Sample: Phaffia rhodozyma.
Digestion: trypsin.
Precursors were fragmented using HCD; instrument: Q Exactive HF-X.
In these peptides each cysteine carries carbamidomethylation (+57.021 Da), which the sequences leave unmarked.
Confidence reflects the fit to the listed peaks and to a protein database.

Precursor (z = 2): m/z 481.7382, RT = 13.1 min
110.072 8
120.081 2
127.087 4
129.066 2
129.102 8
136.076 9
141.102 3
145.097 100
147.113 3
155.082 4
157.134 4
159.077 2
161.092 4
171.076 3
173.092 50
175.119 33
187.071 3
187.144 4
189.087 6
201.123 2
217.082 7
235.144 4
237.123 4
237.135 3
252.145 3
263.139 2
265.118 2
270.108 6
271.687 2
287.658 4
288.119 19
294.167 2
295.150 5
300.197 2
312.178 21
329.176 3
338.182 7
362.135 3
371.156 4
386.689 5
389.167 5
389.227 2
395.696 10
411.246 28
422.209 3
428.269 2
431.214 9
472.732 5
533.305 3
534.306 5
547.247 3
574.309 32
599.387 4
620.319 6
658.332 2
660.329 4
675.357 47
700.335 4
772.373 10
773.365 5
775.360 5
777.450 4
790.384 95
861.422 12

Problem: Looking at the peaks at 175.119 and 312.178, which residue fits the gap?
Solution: The interval measures 137.059 and matches histidine (H), residue mass 137.059.

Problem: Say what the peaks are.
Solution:
- 110.072: imm(H)
- 136.076: imm(Y)
- 145.097: a2+
- 155.082: b2-H2O+
- 159.077: int AD-CO
- 173.092: b2+
- 175.119: y1+
- 187.071: int AD
- 189.087: int DT-CO
- 217.082: int DT
- 235.144: int YV-CO
- 237.123: int TY-CO
- 237.135: int VH
- 263.139: int YV
- 265.118: int TY
- 270.108: b3-H2O+
- 287.658: y4++
- 288.119: b3+
- 294.167: y2-H2O+
- 295.150: y2-NH3+
- 312.178: y2+
- 329.176: y5-H2O++
- 338.182: y5++
- 371.156: b4-H2O+
- 386.689: y6-H2O++
- 389.167: b4+
- 395.696: y6++
- 411.246: y3+
- 422.209: y7-H2O++
- 431.214: y7++
- 472.732: precursor-H2O++
- 574.309: y4+
- 658.332: y5-NH3+
- 675.357: y5+
- 772.373: y6-H2O+
- 790.384: y6+
- 861.422: y7+

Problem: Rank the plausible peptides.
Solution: TADTYVHR, secure, 99%

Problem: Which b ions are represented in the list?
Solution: b2, b3 and b4.

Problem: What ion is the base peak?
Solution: m/z 145.097, ion a2+, the first 2 residues (TA), charge 1+, minus CO.

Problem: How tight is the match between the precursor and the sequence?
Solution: That is an error of +0.1 ppm, since the calculated m/z is 481.7381.

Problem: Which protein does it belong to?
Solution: ATP-dependent RNA helicase (A0A0F7SUE1), residues 681 to 688.